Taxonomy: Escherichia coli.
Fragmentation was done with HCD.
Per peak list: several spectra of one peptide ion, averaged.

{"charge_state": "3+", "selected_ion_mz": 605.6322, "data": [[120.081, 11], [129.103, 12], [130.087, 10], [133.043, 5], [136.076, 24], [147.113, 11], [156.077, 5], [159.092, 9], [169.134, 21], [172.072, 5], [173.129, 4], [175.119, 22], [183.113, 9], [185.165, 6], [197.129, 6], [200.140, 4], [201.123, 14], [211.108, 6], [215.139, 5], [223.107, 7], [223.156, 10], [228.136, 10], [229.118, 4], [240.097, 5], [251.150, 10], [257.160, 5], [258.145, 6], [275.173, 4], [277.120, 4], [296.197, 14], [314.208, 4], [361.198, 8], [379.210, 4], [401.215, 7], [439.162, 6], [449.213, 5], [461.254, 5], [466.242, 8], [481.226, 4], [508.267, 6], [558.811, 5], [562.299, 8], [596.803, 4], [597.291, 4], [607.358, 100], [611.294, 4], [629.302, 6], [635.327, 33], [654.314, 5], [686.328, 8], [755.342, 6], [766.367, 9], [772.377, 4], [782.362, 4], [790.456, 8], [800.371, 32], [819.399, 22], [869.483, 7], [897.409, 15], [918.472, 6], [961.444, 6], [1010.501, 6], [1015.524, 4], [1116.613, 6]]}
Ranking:
- HIQSYGNPVEQTWQK	99%
Modifications: none; Calculated mass: 1813.8747 Da; Intensity explained: 39%; Residues the ladder does not order: H1-I2, E10-Q11
Fragment matches: 129.103 is y1-H2O, 130.087 is y1-NH3, 136.076 is imm(Y), 147.113 is y1, 159.092 is imm(W), 223.156 is a2, 251.150 is b2, 257.160 is y2-H2O, 258.145 is y2-NH3, 275.173 is y2, 361.198 is b3-H2O, 379.210 is b3, 449.213 is b8^2, 461.254 is y3, 466.242 is b4, 508.267 is y8^2, 562.299 is y4, 611.294 is b5-H2O, 629.302 is b5, 686.328 is b6, 772.377 is a7, 782.362 is b7-H2O, 800.371 is b7, 819.399 is y6, 897.409 is b8, 918.472 is y7, 1015.524 is y8